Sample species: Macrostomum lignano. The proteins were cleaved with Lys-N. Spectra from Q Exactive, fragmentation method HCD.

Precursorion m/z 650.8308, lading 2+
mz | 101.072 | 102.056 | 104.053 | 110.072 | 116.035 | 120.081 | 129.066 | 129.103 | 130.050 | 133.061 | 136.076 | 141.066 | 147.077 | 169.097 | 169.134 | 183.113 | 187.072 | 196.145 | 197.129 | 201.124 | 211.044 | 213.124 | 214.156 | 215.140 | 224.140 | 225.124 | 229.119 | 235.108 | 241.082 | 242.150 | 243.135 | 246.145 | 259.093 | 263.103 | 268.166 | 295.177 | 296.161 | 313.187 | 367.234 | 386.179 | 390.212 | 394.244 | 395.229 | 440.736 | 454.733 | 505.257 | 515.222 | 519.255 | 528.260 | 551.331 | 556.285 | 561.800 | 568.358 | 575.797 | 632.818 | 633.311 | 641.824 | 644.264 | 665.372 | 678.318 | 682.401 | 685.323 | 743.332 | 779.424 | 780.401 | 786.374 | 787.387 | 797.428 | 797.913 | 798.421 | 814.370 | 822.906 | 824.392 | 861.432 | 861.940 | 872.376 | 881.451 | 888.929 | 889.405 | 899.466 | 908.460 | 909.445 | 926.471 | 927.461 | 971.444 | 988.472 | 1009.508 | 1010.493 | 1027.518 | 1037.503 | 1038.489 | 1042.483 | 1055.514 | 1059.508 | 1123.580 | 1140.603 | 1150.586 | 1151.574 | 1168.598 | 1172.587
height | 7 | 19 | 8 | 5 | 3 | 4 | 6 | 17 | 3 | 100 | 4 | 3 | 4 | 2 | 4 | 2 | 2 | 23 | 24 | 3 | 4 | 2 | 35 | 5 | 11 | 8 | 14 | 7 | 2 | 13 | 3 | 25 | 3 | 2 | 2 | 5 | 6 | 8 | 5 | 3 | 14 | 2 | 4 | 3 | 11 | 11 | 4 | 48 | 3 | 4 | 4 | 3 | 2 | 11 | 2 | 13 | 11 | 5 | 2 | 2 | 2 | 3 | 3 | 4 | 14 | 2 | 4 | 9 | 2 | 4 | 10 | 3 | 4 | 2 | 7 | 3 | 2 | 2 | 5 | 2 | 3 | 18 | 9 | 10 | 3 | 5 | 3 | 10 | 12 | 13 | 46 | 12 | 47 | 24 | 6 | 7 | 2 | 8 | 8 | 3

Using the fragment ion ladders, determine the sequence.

Precursor neutral mass is 1299.647 Da (m/z 650.8308, charge state 2+).

y series (read from the C-terminus; start 19.018, water plus a proton):
y1 133.061: +114.043 = N
y2 246.145: +113.084 = L/I
y ion 889.405: +643.260 = an unresolved gap
y ion 988.472: +99.067 = V
y ion 1059.508: +71.036 = A
y ion 1172.587: +113.079 = L/I
Subtracting the last y ion from MH+: 128.07 = Q

b-ion series, N-terminus onward, starting at 1.007 (a proton):
b2 242.150: +241.143 = possibly L/I + Q
b3 313.187: +71.037 = A
b5 568.358: +255.171 = possibly R + V
b6 682.401: +114.043 = N
b7 797.428: +115.027 = D
b8 926.471: +129.043 = E
b9 1055.514: +129.043 = E
b10 1168.598: +113.084 = L/I
Step from the last b ion to MH+ less water: 114.05 = N

Between the cleavages of b 568.358 and y 889.405, by the precursor mass: 156.10 = R

The peptide matched here is QLAVRNDEELN; its mass is calculated as 1299.642 Da. These steps cannot tell L from I.

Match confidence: 99%
Explained peaks: 133.06 -> y(1), 246.15 -> y(2), 889.41 -> y(7), 988.47 -> y(8), 1059.51 -> y(9), 1172.59 -> y(10), 242.15 -> b(2), 313.19 -> b(3), 568.36 -> b(5), 682.40 -> b(6), 797.43 -> b(7), 926.47 -> b(8), 1055.51 -> b(9), 528.26 -> b(9)++, 1168.60 -> b(10), 116.04 -> y(1)-NH3, 229.12 -> y(2)-NH3, 872.38 -> y(7)-NH3, 971.44 -> y(8)-NH3, 1042.48 -> y(9)-NH3, 224.14 -> b(2)-H2O, 225.12 -> b(2)-NH3, 295.18 -> b(3)-H2O, 296.16 -> b(3)-NH3, 394.24 -> b(4)-H2O, 395.23 -> b(4)-NH3, 551.33 -> b(5)-NH3, 665.37 -> b(6)-NH3, 779.42 -> b(7)-H2O, 780.40 -> b(7)-NH3, 390.21 -> b(7)-H2O++, 908.46 -> b(8)-H2O, 909.45 -> b(8)-NH3, 454.73 -> b(8)-H2O++, 1037.50 -> b(9)-H2O, 1038.49 -> b(9)-NH3, 519.26 -> b(9)-H2O++, 1150.59 -> b(10)-H2O, 1151.57 -> b(10)-NH3, 575.80 -> b(10)-H2O++, 101.07 -> a(1), 214.16 -> a(2), 1027.52 -> a(9), 1140.60 -> a(10), 641.82 -> precursor-H2O++, 215.14 -> int EL-CO, 241.08 -> int EE-H2O, 243.14 -> int EL, 259.09 -> int EE, 386.18 -> int RND, 515.22 -> int RNDE, 102.06 -> immonium E